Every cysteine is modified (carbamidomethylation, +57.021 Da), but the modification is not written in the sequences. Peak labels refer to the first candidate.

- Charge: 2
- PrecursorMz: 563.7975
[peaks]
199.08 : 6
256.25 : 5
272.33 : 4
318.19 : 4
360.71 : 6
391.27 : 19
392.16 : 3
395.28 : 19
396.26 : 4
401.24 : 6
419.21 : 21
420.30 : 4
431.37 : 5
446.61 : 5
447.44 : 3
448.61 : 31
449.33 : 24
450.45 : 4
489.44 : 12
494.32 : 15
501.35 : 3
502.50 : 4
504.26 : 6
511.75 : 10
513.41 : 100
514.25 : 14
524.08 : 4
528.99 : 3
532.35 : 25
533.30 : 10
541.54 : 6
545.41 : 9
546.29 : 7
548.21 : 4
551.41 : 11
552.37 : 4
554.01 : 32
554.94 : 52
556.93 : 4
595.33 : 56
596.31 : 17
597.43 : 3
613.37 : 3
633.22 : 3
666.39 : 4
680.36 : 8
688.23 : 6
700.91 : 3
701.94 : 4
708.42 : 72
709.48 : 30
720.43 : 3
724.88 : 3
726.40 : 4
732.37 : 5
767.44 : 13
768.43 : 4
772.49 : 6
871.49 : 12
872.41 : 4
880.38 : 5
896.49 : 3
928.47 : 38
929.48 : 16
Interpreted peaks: 395.28 (y3 +GYR), 494.32 (y4 +V), 595.33 (y5 +T), 708.42 (y6 +I), 871.49 (y7 +Y), 928.47 (y8 +G), 513.41 (y9^2 +P), 199.08 (b2 +TP), 256.25 (b3 +G), 419.21 (b4 +Y), 532.35 (b5 +I), 732.37 (b7 +TV), 401.24 (b4-18), 391.27 (a4), 554.94 (prec-18^2), 396.26 (y3 isotope), 420.30 (b4 isotope), 533.30 (b5 isotope), 596.31 (y5 isotope), 709.48 (y6 isotope), 872.41 (y7 isotope), 929.48 (y8 isotope)
Top candidate: TPGYITVGYR, very high
Modifications: none
Elemental formula: C52H79N13O15
Theoretical neutral mass: 1125.5819 Da
Matched intensity: 64%
Observed mass: 1125.580 Da
Residues the ladder does not order: G8-R10

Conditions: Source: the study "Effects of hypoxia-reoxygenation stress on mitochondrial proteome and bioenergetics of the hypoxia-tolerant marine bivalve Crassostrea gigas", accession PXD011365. Derived from Magallana gigas. Conditions of this sample: material: gill mitochondria; extract: phosphoprotein-enriched mitochondrial proteins. Digestion protease: trypsin. Fragment tolerance: 0.5 m/z.